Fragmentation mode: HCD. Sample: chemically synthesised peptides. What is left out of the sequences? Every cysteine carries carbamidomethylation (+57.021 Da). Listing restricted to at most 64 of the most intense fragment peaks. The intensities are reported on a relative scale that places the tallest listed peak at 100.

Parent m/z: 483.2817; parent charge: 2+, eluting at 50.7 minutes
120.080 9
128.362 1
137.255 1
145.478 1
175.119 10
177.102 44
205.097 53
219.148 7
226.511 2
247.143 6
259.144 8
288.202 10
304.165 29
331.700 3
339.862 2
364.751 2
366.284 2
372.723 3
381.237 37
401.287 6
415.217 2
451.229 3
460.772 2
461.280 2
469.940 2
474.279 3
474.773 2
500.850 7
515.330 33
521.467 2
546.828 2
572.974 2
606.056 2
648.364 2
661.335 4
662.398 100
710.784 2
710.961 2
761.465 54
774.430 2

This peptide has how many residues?
Peptide length = 8 residues.

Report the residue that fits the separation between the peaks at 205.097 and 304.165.
The interval measures 99.068 and matches valine (V), residue mass 99.068.

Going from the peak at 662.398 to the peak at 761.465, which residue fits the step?
The observed gap, 99.067, agrees with the residue mass of valine (V), 99.068.

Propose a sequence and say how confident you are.
- GFVFNLIR (0.99)

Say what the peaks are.
120.080 (F immonium) | 175.119 (y1) | 177.102 (a2) | 205.097 (b2) | 219.148 (int FV-28) | 247.143 (int FV) | 288.202 (y2) | 304.165 (b3) | 331.700 (y5^2+) | 372.723 (y6-17^2+) | 381.237 (y6^2+) | 401.287 (y3) | 451.229 (b4) | 474.279 (precursor-18^2+) | 474.773 (precursor-17^2+) | 515.330 (y4) | 661.335 (b6-17) | 662.398 (y5) | 761.465 (y6)

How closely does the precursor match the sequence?
Theoretical m/z = 483.2820, thus error = -0.6 ppm.